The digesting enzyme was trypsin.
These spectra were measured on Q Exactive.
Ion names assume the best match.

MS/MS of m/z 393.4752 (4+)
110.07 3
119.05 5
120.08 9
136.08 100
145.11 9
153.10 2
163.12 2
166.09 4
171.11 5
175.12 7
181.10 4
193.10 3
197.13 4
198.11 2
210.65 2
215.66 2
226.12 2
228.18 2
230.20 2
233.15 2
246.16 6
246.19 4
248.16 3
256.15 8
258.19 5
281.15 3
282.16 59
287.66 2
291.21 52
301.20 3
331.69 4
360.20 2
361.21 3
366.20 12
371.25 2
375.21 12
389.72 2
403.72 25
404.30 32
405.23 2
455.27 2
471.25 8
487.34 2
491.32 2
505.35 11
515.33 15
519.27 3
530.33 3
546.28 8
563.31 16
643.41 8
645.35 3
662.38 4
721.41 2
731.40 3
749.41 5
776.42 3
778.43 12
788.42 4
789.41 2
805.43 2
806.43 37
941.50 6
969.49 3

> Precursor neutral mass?
1569.872 Da, calculated as (m/z − 1.00728) × 4.

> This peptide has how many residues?
A total of 11 residues.

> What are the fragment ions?
120.08: F immonium | 136.08: Y immonium | 145.11: tag ion | 282.16: b3(2+) | 291.21: y1 | 331.69: b4(2+) | 366.20: b5-18(2+) | 375.21: b5(2+) | 403.72: b6(2+) | 404.30: y2 | 487.34: y3-18 | 505.35: y3 | 546.28: b3-17 | 563.31: b3 | 645.35: b4-17 | 662.38: b4 | 721.41: a5 | 731.40: b5-18 | 749.41: b5 | 778.43: a6 | 788.42: b6-18 | 806.43: b6 | 941.50: a7 | 969.49: b7

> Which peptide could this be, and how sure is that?
[+144.1021]-RFDVSGYPTLK[+144.1021] (almost certain)

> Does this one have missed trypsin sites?
Cleavage did not occur after R1; the total is 1.

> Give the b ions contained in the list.
b3, b4, b5, b6 and b7.

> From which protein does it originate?
Protein disulfide-isomerase A4 (Pdia4, P08003), residues 239 to 249.

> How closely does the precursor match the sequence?
m/z (calc) = 393.4762; error = -2.6 ppm.